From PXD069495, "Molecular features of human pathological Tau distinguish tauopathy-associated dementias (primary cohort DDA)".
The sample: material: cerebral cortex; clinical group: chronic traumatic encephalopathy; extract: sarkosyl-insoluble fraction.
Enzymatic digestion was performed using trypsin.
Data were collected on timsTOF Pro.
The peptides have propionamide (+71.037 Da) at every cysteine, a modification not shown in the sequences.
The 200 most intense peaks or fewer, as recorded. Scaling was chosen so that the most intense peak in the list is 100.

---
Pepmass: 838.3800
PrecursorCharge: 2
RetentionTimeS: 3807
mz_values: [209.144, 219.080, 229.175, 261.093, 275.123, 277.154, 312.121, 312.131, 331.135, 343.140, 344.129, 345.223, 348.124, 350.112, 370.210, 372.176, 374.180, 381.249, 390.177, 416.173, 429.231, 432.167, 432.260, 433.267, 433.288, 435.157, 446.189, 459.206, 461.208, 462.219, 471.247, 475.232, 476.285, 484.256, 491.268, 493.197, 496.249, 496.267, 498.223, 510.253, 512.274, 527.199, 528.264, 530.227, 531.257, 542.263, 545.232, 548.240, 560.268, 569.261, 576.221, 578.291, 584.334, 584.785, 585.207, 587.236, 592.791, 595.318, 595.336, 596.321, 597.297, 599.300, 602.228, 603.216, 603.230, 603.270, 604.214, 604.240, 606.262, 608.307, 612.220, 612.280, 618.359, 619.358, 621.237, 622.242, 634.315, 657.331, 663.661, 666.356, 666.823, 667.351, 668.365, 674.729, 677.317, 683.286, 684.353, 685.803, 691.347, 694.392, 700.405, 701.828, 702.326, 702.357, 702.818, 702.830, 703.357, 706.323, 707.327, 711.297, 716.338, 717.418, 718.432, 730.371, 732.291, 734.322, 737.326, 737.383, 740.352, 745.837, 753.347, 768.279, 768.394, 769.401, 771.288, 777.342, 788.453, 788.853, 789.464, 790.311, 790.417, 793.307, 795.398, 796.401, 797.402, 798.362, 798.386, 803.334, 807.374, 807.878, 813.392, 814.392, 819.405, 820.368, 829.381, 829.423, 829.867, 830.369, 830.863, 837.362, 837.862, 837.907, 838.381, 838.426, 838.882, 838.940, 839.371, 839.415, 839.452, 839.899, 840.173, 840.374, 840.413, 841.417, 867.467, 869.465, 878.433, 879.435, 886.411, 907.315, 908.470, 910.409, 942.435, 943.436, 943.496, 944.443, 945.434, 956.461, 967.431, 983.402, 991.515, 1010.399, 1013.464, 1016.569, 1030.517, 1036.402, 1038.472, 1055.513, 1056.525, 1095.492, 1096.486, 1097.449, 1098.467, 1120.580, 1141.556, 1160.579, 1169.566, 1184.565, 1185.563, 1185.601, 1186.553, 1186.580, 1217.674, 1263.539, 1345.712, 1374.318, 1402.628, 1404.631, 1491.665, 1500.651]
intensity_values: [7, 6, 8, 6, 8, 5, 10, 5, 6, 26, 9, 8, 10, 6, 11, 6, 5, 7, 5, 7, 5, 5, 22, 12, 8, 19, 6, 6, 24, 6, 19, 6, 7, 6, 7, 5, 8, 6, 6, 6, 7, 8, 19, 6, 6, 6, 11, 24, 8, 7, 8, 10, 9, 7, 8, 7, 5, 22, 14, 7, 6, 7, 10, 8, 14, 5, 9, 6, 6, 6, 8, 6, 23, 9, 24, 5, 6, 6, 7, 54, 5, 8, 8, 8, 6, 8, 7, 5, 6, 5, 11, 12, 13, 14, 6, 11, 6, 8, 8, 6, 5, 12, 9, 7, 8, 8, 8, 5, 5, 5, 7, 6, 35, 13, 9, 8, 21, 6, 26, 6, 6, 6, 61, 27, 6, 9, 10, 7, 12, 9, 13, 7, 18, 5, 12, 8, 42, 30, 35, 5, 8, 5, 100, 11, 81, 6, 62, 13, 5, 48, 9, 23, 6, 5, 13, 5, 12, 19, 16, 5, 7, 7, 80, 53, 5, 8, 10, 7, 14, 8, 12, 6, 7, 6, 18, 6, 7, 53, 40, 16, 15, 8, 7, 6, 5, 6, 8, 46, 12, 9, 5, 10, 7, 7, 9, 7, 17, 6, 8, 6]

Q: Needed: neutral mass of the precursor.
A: Using (m/z − 1.00728) × 2, the mass is 1674.745 Da.

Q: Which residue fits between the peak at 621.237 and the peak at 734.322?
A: That is a gap of 113.085, so it matches leucine or isoleucine (L/I) (residue mass 113.084).

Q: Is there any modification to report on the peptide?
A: Yes, as follows: oxidation on M7.

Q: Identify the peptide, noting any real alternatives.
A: WSSMEIM[Oxidation]EAYSVAR
Posterior probability: 0.99

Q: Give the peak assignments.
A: 343.14 b3-H2O; 345.22 y3; 348.12 internal SME; 432.26 y4; 433.27 y4 iso1; 435.16 internal SSME; 461.21 internal SMEI; 496.27 y9-CH4SO++; 528.26 y9++; 578.29 y5-NH3; 592.79 y10++; 595.32 y5; 596.32 y5 iso1; 603.22 b5-H2O; 621.24 b5; 622.24 b5 iso1; 666.36 y6; 701.83 y12++; 702.33 y12++ iso1; 702.83 y12++ iso2; 706.32 a6; 707.33 a6 iso1; 734.32 b6; 795.40 y7; 796.40 y7 iso1; 797.40 y7 iso2; 829.38 precursor-H2O++; 829.87 precursor-NH3++; 830.37 precursor-NH3++ iso1; 830.86 precursor-NH3++ iso2; 838.38 precursor++; 838.88 precursor++ iso1; 878.43 y8-CH4SO; 942.44 y8; 943.44 y8 iso1; 944.44 y8 iso2; 991.52 y9-CH4SO; 1010.40 b8; 1038.47 y9-NH3; 1055.51 y9; 1056.53 y9 iso1; 1184.57 y10; 1185.56 y10 iso1; 1402.63 y12

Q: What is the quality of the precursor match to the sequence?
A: The m/z calculates to 838.3764, so the error is +4.3 ppm.